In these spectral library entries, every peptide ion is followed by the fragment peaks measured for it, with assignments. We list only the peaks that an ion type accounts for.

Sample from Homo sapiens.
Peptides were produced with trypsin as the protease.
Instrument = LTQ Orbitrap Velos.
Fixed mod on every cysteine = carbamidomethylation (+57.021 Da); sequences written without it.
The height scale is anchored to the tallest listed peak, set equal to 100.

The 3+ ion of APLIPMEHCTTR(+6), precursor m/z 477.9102
1037.463 (43.7) <y8>
940.405 (40.4) <y7>
809.367 (61.4) <y6>
791.350 (4.5) <y6-H2O>
680.323 (59.7) <y5>
543.264 (47.5) <y4>
519.233 (84.2) <y8++>
510.724 (4.5) <y8-NH3++>
510.229 (6.5) <y8-H2O++>
470.705 (23.7) <y7++>
405.186 (7.8) <y6++>
396.180 (17.5) <y6-H2O++>
383.234 (21.9) <y3>
358.142 (21.5) <PME internal>
340.664 (19.8) <y5++>
282.181 (21.0) <b3>
267.109 (6.7) <EH internal>
249.096 (5.9) <EH-H2O internal>
229.100 (30.5) <PM internal>
211.144 (71.0) <PL internal>
201.105 (59.0) <PM-CO internal>
183.149 (100.0) <PL-CO internal>
181.139 (19.5) <y1>
169.097 (47.8) <b2>
141.102 (54.3) <a2>
110.072 (41.2) <H immonium>
104.053 (14.2) <M immonium>
102.055 (6.9) <E immonium>
Conf.: confident, 99%